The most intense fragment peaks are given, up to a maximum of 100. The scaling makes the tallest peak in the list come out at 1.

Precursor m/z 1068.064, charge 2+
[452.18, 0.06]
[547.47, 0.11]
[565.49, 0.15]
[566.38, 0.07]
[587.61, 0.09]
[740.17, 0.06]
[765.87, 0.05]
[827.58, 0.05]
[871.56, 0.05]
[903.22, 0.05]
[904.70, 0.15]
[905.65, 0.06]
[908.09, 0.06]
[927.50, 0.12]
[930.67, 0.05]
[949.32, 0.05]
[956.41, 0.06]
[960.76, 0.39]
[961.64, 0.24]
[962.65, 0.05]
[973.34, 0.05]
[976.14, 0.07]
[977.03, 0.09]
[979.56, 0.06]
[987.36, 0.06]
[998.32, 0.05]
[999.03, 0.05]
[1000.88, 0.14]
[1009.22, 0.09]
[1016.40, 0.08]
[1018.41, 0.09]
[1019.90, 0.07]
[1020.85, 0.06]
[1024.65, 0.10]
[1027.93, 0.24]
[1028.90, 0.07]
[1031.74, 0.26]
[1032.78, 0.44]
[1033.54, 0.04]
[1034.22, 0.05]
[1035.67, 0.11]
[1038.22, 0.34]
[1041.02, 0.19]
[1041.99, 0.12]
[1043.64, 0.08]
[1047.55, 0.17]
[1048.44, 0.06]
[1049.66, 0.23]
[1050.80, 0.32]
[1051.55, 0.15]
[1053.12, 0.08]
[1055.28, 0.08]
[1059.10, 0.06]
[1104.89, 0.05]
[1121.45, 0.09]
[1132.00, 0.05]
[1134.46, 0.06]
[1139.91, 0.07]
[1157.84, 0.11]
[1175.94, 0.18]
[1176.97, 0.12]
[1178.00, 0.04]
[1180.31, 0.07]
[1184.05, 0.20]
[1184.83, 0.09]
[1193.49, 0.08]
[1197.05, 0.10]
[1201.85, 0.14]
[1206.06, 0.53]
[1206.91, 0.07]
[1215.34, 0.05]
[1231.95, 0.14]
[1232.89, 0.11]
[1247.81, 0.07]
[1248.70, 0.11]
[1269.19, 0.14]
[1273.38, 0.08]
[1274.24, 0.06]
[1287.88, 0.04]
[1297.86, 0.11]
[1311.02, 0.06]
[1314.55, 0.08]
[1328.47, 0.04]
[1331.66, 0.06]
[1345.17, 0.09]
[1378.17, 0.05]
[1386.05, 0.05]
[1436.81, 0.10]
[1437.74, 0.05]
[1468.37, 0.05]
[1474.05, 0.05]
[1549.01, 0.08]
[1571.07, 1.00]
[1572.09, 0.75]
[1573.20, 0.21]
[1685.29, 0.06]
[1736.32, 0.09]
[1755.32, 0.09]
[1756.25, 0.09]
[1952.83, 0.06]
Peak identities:
b6-H2O: 547.47
b6: 565.49
b6 M+1: 566.38
y4: 587.61
b9: 904.70
b9 M+1: 905.65
y7: 960.76
y7 M+1: 961.64
y18(2+): 1024.65
y8: 1031.74
b11: 1104.89
b12-H2O: 1157.84
b12: 1175.94
b12 M+1: 1176.97
y10: 1231.95
y10 M+1: 1232.89
y11: 1345.17
y12: 1474.05
b15: 1549.01
y13: 1571.07
y13 M+1: 1572.09
y15: 1755.32
y15 M+1: 1756.25
ID: SPPVALPELSLAPEFWPER (98%)
Mods: none
Molecular formula: C101H151N23O28
Calculated mass: 2134.1099 Da
Bond coverage: 9 of 18
Measured neutral mass: 2134.113 Da

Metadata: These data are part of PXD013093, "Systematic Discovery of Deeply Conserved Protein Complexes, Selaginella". Material from Selaginella moellendorffii was analysed. The sample: run type: fraction series; material: green tissue; extract: native protein extract, size exclusion chromatography; fraction: SEC fraction 12. The proteins were cleaved with trypsin. The mass spectrometer used for acquisition was Orbitrap Fusion Lumos. MS2 resolution: low (0.5 m/z tolerance).